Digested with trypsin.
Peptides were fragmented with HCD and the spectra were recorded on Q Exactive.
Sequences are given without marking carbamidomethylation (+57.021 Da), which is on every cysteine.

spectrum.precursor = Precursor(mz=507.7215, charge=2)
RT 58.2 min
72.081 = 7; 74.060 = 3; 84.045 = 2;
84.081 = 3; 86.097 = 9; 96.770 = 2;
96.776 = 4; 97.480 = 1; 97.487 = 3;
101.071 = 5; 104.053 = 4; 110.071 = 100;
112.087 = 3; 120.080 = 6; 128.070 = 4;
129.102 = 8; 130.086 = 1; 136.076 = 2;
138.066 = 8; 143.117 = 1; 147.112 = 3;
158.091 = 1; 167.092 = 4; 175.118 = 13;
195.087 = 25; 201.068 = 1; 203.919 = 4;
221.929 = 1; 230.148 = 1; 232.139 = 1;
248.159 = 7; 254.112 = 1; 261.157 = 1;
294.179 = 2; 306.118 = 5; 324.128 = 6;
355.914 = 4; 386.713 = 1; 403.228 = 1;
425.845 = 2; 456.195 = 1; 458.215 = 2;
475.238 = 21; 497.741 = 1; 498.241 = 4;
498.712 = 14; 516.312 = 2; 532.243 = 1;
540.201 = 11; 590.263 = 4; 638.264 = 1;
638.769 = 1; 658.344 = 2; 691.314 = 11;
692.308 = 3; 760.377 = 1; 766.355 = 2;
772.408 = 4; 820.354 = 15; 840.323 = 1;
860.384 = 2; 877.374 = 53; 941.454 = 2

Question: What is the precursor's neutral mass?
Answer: The calculation (m/z − 1.00728) × 2 returns 1013.428 Da.

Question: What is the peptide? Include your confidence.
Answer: HGETDWNR (prob. 99%)

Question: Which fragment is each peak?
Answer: {"74.060": "T immonium", "84.045": "E-H2O immonium", "110.071": "H immonium", "112.087": "R-NH3 immonium", "158.091": "y1-NH3", "167.092": "a2", "175.118": "y1", "195.087": "b2", "306.118": "b3-H2O", "324.128": "b3", "458.215": "y3-NH3", "475.238": "y3", "498.712": "precursor-H2O++", "540.201": "b5", "590.263": "y4", "691.314": "y5", "820.354": "y6", "840.323": "b7", "877.374": "y7"}

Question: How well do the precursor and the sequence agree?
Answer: With a calculated m/z of 507.7230, the error comes to -3.0 ppm.